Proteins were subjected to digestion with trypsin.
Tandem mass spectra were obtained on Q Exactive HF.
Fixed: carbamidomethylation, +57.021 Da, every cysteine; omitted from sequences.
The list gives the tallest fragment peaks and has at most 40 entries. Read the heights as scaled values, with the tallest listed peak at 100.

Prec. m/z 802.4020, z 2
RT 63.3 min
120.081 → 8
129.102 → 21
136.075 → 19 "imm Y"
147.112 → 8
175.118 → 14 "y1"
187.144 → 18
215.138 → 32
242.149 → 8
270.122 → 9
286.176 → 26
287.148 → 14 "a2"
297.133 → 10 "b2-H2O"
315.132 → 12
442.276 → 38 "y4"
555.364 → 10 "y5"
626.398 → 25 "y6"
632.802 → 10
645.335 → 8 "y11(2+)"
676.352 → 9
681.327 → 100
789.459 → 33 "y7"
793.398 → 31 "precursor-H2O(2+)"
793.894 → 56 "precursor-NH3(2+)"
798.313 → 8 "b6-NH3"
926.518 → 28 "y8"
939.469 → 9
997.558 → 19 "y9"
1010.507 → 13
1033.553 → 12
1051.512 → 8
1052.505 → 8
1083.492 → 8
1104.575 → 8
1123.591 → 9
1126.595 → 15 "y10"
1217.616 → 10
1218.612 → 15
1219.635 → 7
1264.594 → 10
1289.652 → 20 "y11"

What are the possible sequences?
QWYEAHYALPLGR
Certainty: 0.99